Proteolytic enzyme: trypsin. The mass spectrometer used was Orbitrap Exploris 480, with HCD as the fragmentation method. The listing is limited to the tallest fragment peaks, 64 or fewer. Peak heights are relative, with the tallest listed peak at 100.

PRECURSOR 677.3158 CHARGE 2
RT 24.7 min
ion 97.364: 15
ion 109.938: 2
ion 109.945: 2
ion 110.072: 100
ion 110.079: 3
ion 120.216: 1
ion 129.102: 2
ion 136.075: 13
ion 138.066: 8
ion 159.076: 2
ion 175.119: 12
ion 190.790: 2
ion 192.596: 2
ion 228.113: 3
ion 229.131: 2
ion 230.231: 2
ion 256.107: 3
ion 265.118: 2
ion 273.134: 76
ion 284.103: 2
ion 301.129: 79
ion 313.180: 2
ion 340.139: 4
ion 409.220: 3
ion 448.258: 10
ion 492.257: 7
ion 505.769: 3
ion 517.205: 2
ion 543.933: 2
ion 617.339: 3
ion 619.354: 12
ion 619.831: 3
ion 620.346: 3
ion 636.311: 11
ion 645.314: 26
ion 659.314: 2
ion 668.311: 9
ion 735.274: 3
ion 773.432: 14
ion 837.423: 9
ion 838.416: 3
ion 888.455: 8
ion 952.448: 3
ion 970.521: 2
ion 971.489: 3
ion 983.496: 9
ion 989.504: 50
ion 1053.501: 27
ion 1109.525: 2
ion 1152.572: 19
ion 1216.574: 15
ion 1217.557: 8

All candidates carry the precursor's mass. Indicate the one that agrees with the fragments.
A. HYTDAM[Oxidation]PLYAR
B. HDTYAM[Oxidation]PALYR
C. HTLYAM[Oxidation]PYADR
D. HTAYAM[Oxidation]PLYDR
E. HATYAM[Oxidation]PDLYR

Choice A, HYTDAM[Oxidation]PLYAR. Matching the b and y ions to the spectrum gives 10 for A, 6 for B, 2 for C, 2 for D and 2 for E.

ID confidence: secure
Ion assignments: immonium H 110.07; immonium Y 136.08; y1 175.12; y2-NH3 229.13; int YT 265.12; a2 273.13; b2 301.13; y3 409.22; b4 517.21; y5 619.35; p-CH4SO 2+ 645.31; p-H2O 2+ 668.31; b6 735.27; y7-CH4SO 773.43; y7 837.42; y8-CH4SO 888.46; y8 952.45; y9-CH4SO 989.50; y9 1053.50; y10-CH4SO 1152.57; y10 1216.57